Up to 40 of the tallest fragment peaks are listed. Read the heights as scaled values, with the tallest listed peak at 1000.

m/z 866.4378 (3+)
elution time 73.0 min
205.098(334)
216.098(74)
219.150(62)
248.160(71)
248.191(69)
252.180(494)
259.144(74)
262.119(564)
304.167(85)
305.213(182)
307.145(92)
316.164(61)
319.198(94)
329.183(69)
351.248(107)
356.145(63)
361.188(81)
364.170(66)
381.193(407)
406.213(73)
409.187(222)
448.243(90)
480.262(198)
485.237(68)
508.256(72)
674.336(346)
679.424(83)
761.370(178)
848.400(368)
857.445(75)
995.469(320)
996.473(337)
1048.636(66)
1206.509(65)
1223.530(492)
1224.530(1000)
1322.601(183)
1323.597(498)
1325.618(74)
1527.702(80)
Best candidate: TSQSVSGEEIDAMDVQQLSQIVPK[Label:13C(6)15N(2)]
Est. probability: 60%
What each peak is: [(252.180, "y2"), (351.248, "y3"), (485.237, "b5-H2O"), (679.424, "y6"), (1048.636, "y9")]

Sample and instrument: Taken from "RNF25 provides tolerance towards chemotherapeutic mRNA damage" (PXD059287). Taxonomy: Homo sapiens. Conditions of this sample: strain: HAP1; material: cells; dose: 5 µM; time: 4 hours; extract: diGly (ubiquitin remnant) peptide enrichment. The peptides come from proteins digested with trypsin. Fragment spectra were generated by HCD and measured on Q Exactive Plus.